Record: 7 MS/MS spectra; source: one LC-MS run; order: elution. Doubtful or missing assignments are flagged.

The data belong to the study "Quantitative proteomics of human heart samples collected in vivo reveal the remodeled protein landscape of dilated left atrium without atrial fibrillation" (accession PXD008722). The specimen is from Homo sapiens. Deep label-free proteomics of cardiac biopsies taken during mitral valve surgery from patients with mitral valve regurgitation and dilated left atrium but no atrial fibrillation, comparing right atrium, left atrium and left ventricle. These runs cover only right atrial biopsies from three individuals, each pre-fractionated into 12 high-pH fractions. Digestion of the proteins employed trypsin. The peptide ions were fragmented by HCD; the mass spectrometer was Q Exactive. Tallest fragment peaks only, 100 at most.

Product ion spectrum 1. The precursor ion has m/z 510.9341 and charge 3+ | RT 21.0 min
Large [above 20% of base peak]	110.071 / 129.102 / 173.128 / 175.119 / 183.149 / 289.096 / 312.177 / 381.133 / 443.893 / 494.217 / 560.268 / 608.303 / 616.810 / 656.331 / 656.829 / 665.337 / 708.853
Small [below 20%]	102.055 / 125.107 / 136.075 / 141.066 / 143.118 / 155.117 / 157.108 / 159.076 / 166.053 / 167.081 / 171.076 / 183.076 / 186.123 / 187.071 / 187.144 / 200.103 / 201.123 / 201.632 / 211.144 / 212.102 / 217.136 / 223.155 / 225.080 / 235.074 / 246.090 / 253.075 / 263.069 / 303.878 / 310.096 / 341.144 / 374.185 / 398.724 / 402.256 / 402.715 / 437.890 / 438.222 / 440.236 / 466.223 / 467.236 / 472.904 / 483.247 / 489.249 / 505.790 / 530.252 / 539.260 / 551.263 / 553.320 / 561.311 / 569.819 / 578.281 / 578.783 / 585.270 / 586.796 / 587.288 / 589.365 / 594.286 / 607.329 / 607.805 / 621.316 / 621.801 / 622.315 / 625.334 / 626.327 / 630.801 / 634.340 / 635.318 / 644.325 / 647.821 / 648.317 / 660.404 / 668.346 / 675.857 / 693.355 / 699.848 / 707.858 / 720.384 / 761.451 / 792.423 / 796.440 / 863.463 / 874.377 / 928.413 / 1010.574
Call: LSPLGEEMRDRAR via the M+1 peak [0.99]
Monoisotopic mass: 1528.7780 Da | Backbone bonds with an ion: 8 of 12 | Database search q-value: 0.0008 | Protein match: Apolipoprotein A-I (APOA1, P02647) | Position in protein: 165-177 | Neutral mass: 1529.780 Da (M+1 peak)
Fragment matches: 443.893 -> y11^3 | 665.337 -> y11^2 | 560.268 -> y9^2 | 656.829 -> y11-NH3^2 | 616.810 -> y10^2 | 656.331 -> y11-H2O^2 | 173.128 -> a2 | 175.119 -> y1 | 608.303 -> y10-NH3^2 | 708.853 -> y12^2 | 472.904 -> y12^3 | 607.805 -> y10-H2O^2 | 551.263 -> y9-H2O^2 | 201.123 -> b2 | 699.848 -> y12-H2O^2 | 402.715 -> y6^2 | 157.108 -> y1-H2O | 402.256 -> y3 | 467.236 -> y7^2 | 201.632 -> y3^2 | 102.055 -> imm. E

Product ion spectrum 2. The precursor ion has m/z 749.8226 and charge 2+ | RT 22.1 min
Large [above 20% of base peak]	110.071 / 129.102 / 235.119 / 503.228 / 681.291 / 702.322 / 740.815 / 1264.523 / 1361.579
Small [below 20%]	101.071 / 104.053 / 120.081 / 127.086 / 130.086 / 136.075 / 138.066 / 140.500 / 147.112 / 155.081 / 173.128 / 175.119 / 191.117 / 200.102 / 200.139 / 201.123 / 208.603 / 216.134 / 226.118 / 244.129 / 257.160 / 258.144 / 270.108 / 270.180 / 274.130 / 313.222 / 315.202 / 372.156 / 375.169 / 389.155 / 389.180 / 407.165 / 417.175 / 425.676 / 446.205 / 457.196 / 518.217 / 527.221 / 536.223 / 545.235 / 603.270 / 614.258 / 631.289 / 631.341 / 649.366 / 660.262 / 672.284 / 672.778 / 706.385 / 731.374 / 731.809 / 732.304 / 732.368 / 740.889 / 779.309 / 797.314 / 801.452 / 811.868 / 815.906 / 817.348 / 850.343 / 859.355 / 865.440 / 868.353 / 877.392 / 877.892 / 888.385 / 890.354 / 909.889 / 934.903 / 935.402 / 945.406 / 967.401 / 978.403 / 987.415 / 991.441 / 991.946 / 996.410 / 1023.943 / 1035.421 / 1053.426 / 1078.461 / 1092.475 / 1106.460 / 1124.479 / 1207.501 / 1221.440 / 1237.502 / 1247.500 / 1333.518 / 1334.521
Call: HPGDFGADAQGAMN(-nh3)K [0.75]; something else [0.25]
Neutral mass: 1497.631 Da
Fragment matches: 740.815 -> p-H2O^2 | 235.119 -> b2 | 110.071 -> imm. H | 129.102 -> y1-H2O | 1264.523 -> y13 | 681.291 -> y14^2 | 702.322 -> y7 | 1361.579 -> y14 | 503.228 -> y5 | 945.406 -> y10 | 375.169 -> y3 | 1092.475 -> y11 | 270.108 -> PGD internal | 274.130 -> b3-H2O | 1207.501 -> y12 | 779.309 -> b8-H2O | 817.348 -> y8 | 244.129 -> y2 | 446.205 -> y4 | 1106.460 -> b12-H2O | 888.385 -> y9 | 631.289 -> y6 | 518.217 -> b11-H2O^2 | 614.258 -> y6-NH3 | 978.403 -> b10-H2O | 104.053 -> imm. M | 527.221 -> b11^2 | 1124.479 -> b12 | 417.175 -> PGDF internal | 797.314 -> b8 | 120.081 -> imm. F | 850.343 -> b9-H2O | 425.676 -> b9-H2O^2 | 389.155 -> b4-H2O | 226.118 -> y2-H2O | 407.165 -> b4 | 1035.421 -> b11-H2O | 147.112 -> y1 | 672.778 -> y14-NH3^2 | 130.086 -> y1-NH3 | 155.081 -> PG internal | 1334.521 -> b14-H2O | 868.353 -> b9 | 996.410 -> b10 | 1247.500 -> y13-NH3 | 672.284 -> y14-H2O^2 | 1053.426 -> b11 | 545.235 -> PGDFGA internal | 127.086 -> PG-CO internal | 101.071 -> imm. Q | 536.223 -> b5-H2O | 200.102 -> AQ internal | 1237.502 -> b13-H2O

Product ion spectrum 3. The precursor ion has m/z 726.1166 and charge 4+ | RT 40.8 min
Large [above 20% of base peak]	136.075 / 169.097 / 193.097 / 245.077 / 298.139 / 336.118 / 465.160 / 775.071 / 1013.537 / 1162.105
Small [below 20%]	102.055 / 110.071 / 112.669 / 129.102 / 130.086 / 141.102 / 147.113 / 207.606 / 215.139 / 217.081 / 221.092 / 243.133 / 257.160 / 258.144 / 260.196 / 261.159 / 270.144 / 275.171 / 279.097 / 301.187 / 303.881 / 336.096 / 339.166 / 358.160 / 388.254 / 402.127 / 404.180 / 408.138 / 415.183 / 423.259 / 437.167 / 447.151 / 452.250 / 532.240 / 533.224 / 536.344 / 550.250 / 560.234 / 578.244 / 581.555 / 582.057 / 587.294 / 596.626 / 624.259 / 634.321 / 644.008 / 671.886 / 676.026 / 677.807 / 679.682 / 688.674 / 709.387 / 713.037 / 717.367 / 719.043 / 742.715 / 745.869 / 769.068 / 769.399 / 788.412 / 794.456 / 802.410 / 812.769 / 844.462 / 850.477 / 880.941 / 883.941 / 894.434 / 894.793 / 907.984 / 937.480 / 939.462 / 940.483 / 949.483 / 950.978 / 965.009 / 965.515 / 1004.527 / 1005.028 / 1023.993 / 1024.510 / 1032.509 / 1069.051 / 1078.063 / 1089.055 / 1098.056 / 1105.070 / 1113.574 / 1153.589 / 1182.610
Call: GYDEIPAEPNDKTEILRDGNHLYLK via the M+1 peak [0.99]
Monoisotopic mass: 2899.4352 Da | Backbone bonds with an ion: 15 of 24 | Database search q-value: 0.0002 | Protein match: Titin (TTN, Q8WZ42) | Position in protein: 12268-12292 | Neutral mass: 2900.437 Da (M+1 peak)
Fragment matches: 775.071 -> y20^3 | 193.097 -> a2 | 1013.537 -> y17^2 | 245.077 -> DE internal | 136.075 -> imm. Y | 298.139 -> PAE internal | 465.160 -> b4 | 336.118 -> b3 | 169.097 -> PA internal | 1162.105 -> y20^2 | 221.092 -> b2 | 676.026 -> y17^3 | 550.250 -> a5 | 141.102 -> PA-CO internal | 850.477 -> y14^2 | 1113.574 -> y19^2 | 1005.028 -> y17-NH3^2 | 1078.063 -> y18^2 | 260.196 -> y2 | 423.259 -> y3 | 437.167 -> a4 | 358.160 -> DEI internal | 147.113 -> y1 | 129.102 -> y1-H2O | 812.769 -> y21^3 | 217.081 -> DE-CO internal | 742.715 -> y19^3 | 1153.589 -> y20-NH3^2 | 578.244 -> b5 | 215.139 -> EI-CO internal | 1069.051 -> y18-H2O^2 | 279.097 -> YD internal | 536.344 -> y4 | 408.138 -> YDE internal | 624.259 -> PAEPND internal | 719.043 -> y18^3 | 447.151 -> b4-H2O | 844.462 -> y7 | 110.071 -> imm. H | 965.515 -> y16^2+i | 560.234 -> b5-H2O | 130.086 -> y1-NH3 | 965.009 -> y16^2 | 102.055 -> imm. E | 1004.527 -> y17-H2O^2 | 243.133 -> EI internal | 1105.070 -> y19-NH3^2 | 907.984 -> y15^2

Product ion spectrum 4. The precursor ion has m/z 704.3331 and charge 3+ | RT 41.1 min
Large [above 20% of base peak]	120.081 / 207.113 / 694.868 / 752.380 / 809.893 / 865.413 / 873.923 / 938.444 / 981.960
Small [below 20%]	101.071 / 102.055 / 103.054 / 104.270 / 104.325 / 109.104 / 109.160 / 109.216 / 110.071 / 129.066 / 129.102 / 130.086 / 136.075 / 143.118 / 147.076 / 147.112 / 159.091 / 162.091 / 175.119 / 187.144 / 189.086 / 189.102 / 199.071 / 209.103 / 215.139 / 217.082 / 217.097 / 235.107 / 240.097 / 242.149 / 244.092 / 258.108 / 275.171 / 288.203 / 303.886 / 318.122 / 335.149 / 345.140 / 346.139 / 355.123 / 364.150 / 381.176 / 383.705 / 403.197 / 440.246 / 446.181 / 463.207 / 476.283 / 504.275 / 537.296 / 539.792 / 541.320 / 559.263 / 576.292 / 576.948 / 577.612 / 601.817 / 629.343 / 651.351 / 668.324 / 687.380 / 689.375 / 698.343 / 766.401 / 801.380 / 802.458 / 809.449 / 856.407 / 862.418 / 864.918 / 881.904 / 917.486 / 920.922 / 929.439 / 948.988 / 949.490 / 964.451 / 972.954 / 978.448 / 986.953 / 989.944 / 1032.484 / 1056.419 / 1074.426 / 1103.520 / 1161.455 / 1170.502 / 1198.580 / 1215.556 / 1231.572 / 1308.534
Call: FSEQDDSVERDIILQC(cam)R via the M+1 peak [0.99]
Monoisotopic mass: 2108.9797 Da | Backbone bonds with an ion: 16 of 16 | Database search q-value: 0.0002 | Protein match: LIM domain only protein 7 (LMO7, Q8WWI1) | Position in protein: 539-555 | Neutral mass: 2109.977 Da (M+1 peak)
Fragment matches: 120.081 -> imm. F | 981.960 -> y16^2 | 938.444 -> y15^2 | 809.893 -> y13^2 | 873.923 -> y14^2 | 694.868 -> y11^2 | 752.380 -> y12^2 | 207.113 -> a2 | 865.413 -> y14-NH3^2 | 235.107 -> b2 | 576.292 -> y4 | 929.439 -> y15-H2O^2 | 217.097 -> b2-H2O | 689.375 -> y5 | 972.954 -> y16-H2O^2 | 102.055 -> imm. E | 346.139 -> b3-H2O | 537.296 -> y8^2 | 802.458 -> y6 | 175.119 -> y1 | 864.918 -> y14-H2O^2 | 601.817 -> y9^2 | 463.207 -> y3 | 101.071 -> imm. Q | 651.351 -> y10^2 | 217.082 -> SE internal | 240.097 -> EQ-H2O internal | 189.086 -> SE-CO internal | 199.071 -> SE-H2O internal | 335.149 -> y2 | 801.380 -> y13-NH3^2 | 318.122 -> y2-NH3 | 364.150 -> b3 | 345.140 -> SEQ internal | 1308.534 -> b11 | 258.108 -> EQ internal | 917.486 -> y7 | 242.149 -> LQ internal | 446.181 -> y3-NH3 | 244.092 -> QD internal | 559.263 -> y4-NH3

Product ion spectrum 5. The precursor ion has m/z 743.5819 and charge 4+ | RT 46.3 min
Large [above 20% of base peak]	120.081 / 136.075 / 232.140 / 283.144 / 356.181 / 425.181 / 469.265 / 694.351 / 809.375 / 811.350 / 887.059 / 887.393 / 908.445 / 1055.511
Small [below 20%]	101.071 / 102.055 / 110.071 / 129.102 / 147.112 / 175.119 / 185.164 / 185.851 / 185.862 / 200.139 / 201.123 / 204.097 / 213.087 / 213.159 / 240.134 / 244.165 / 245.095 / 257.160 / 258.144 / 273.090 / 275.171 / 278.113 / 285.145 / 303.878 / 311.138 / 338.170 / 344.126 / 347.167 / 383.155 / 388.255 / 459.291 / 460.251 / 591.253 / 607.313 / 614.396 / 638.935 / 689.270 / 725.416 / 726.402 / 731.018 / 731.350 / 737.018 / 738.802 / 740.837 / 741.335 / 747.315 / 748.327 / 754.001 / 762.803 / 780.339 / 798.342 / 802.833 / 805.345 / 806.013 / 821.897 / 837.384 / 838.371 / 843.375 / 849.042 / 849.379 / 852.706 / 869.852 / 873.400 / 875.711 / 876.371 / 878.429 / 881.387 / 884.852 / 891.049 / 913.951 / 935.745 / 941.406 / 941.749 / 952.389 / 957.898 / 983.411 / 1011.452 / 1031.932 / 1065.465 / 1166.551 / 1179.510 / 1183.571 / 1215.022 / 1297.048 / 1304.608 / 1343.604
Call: FYNIGDQRGHGEDHC(cam)QFVDSFLDGR via the M+2 peak [0.99]
Monoisotopic mass: 2968.2947 Da | Backbone bonds with an ion: 19 of 24 | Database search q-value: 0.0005 | Protein match: Target of Nesh-SH3 (ABI3BP, Q7Z7G0) | Position in protein: 992-1016 | Neutral mass: 2970.298 Da (M+2 peak)
Fragment matches: 120.081 -> imm. F | 283.144 -> a2 | 887.393 -> y23^3+i | 136.075 -> imm. Y | 232.140 -> y2 | 809.375 -> y7 | 887.059 -> y23^3 | 694.351 -> y6 | 1055.511 -> y9 | 908.445 -> y8 | 425.181 -> b3 | 811.350 -> y21^3 | 311.138 -> b2 | 849.379 -> y22^3+i | 110.071 -> imm. H | 754.001 -> y19^3 | 1343.604 -> y11 | 941.406 -> y24^3 | 1183.571 -> y10 | 278.113 -> YN internal | 460.251 -> y4 | 849.042 -> y22^3 | 741.335 -> y12^2+i | 175.119 -> y1 | 740.837 -> y12^2 | 1166.551 -> y10-NH3 | 607.313 -> y5 | 798.342 -> y13^2 | 805.345 -> b14-NH3^2 | 347.167 -> y3 | 838.371 -> b7 | 101.071 -> imm. Q | 957.898 -> b16^2 | 638.935 -> b16^3 | 102.055 -> imm. E

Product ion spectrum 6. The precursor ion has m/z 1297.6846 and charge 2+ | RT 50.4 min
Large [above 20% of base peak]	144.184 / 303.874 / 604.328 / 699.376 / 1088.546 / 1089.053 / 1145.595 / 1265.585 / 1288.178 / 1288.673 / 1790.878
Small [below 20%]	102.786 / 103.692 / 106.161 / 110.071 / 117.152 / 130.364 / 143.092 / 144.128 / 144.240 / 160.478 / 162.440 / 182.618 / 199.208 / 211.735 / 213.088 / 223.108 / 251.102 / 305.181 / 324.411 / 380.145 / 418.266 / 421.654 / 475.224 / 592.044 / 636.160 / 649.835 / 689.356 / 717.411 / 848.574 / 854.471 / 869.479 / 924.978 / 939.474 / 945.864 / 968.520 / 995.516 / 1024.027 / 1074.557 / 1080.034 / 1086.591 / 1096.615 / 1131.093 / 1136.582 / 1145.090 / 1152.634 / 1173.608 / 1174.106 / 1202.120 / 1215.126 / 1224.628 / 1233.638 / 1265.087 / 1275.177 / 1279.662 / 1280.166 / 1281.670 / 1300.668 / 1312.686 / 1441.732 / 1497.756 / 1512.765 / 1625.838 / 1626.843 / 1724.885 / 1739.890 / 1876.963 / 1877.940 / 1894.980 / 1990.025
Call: IRAQTEGINISEEALNHLGEIGTK via the M+1 peak [0.99]
Monoisotopic mass: 2592.3507 Da | Backbone bonds with an ion: 14 of 23 | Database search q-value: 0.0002 | Protein match: RuvB-like 1 (RUVBL1, Q9Y265) | Position in protein: 377-400 | Neutral mass: 2593.355 Da (M+1 peak)
Fragment matches: 1288.673 -> p-NH3^2 | 1288.178 -> p-H2O^2 | 604.328 -> y6 | 1089.053 -> b20^2+i | 1145.595 -> b21^2+i | 1088.546 -> b20^2 | 699.376 -> b6 | 1145.090 -> b21^2 | 1739.890 -> b16 | 1174.106 -> b22^2+i | 854.471 -> y8 | 717.411 -> y7 | 1626.843 -> b15+i | 968.520 -> y9 | 1281.670 -> y12 | 1990.025 -> b18 | 1441.732 -> b13 | 1876.963 -> b17 | 995.516 -> b18^2 | 1625.838 -> b15 | 1312.686 -> b12 | 1096.615 -> b10 | 418.266 -> y4 | 939.474 -> y18-NH3^2 | 1877.940 -> y18-NH3 | 1173.608 -> b22^2 | 1152.634 -> y11 | 1080.034 -> b20-NH3^2 | 1136.582 -> b21-NH3^2 | 1512.765 -> b14 | 1894.980 -> y18 | 1024.027 -> b19^2 | 1215.126 -> b23-H2O^2 | 1497.756 -> y14 | 869.479 -> b8 | 305.181 -> y3 | 110.071 -> imm. H | 1724.885 -> y16

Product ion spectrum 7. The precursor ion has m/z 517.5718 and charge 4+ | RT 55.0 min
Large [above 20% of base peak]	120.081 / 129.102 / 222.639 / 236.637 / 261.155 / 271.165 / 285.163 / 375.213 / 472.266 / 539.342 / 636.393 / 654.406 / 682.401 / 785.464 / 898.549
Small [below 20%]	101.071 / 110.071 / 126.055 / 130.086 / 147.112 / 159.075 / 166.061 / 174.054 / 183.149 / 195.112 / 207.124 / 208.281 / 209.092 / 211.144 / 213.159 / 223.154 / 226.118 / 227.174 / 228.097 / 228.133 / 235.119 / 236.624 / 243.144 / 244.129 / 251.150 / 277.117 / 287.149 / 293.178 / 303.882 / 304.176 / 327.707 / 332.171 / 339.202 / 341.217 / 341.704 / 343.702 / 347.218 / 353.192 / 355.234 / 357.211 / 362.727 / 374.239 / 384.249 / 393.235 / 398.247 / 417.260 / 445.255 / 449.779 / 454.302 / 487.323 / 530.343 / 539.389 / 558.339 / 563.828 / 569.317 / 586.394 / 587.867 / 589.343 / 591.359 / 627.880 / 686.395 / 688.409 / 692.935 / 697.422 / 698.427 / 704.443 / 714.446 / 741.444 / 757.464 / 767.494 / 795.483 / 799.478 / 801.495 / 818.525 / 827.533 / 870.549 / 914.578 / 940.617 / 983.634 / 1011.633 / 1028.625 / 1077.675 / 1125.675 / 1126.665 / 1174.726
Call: FRAPPILPPHLLQVILNK via the M+1 peak [0.99]
Monoisotopic mass: 2065.2564 Da | Backbone bonds with an ion: 16 of 17 | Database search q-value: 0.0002 | Protein match: 5'-AMP-activated protein kinase subunit beta-1 (PRKAB1, Q9Y478) | Position in protein: 200-217 | Neutral mass: 2066.258 Da (M+1 peak)
Fragment matches: 682.401 -> b6 | 636.393 -> y11^2 | 654.406 -> a6 | 375.213 -> b3 | 285.163 -> b5^2 | 236.637 -> b4^2 | 120.081 -> imm. F | 261.155 -> y2 | 129.102 -> y1-H2O | 539.342 -> y9^2 | 472.266 -> b4 | 587.867 -> y10^2 | 374.239 -> y3 | 1174.726 -> y10 | 686.395 -> PPHLLQ internal | 147.112 -> y1 | 110.071 -> imm. H | 827.533 -> y7 | 235.119 -> PH internal | 795.483 -> b7 | 183.149 -> PI-CO internal | 558.339 -> PPHLL internal | 940.617 -> y8 | 445.255 -> LPPH internal | 487.323 -> y4 | 341.704 -> b6^2 | 244.129 -> y2-NH3 | 130.086 -> y1-NH3 | 304.176 -> b2 | 767.494 -> a7 | 211.144 -> PI internal | 688.409 -> PHLLQV internal | 1077.675 -> y9 | 586.394 -> y5 | 627.880 -> y11-NH3^2 | 251.150 -> HL internal | 714.446 -> y6 | 692.935 -> y12^2 | 287.149 -> b2-NH3 | 398.247 -> b7^2 | 332.171 -> PPH internal | 341.217 -> LQV internal | 228.133 -> QV internal | 243.144 -> y2-H2O | 347.218 -> a3 | 357.211 -> y3-NH3 | 563.828 -> b10^2 | 195.112 -> PP internal | 569.317 -> b5 | 223.154 -> HL-CO internal | 698.427 -> y6-NH3+i | 697.422 -> y6-NH3 | 454.302 -> LLQV internal | 213.159 -> VI internal | 207.124 -> PH-CO internal | 101.071 -> imm. Q | 355.234 -> LLQ internal | 589.343 -> PHLLQ internal | 227.174 -> IL internal